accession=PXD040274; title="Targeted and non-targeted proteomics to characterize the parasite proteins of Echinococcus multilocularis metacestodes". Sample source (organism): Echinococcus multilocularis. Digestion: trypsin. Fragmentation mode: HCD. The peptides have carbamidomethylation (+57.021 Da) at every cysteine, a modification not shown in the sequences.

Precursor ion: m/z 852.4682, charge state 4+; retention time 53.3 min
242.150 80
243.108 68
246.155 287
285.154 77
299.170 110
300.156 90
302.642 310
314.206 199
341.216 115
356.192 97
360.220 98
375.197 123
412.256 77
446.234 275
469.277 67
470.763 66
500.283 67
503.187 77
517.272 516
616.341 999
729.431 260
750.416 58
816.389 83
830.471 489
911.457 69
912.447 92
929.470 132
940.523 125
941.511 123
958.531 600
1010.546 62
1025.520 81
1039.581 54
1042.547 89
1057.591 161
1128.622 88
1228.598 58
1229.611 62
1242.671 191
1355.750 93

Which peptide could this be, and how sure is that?
SLIWNSDLIEGLELQNLLINAVQTIVAAEAR - confident, 99%

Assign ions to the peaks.
242.15 is LQ internal; 243.11 is QN internal; 246.16 is y2; 285.15 is NAV internal; 299.17 is INA internal; 300.16 is y6-NH3++; 314.21 is b3; 341.22 is NLL internal; 356.19 is LQN internal; 375.20 is y3; 412.26 is LINA internal; 446.23 is y4; 469.28 is LQNL internal; 470.76 is y9-H2O++; 500.28 is b4; 503.19 is WNSD internal; 517.27 is y5; 616.34 is y6; 729.43 is y7; 816.39 is b7; 830.47 is y8; 911.46 is b8-H2O; 912.45 is b8-NH3; 929.47 is b8; 940.52 is y9-H2O; 941.51 is y9-NH3; 958.53 is y9; 1025.52 is b9-NH3; 1039.58 is y10-H2O; 1042.55 is b9; 1057.59 is y10; 1128.62 is y11; 1228.60 is b11; 1229.61 is b11 13C; 1242.67 is y12; 1355.75 is y13

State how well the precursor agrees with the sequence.
We calculate m/z 852.4700, so the error is -2.1 ppm.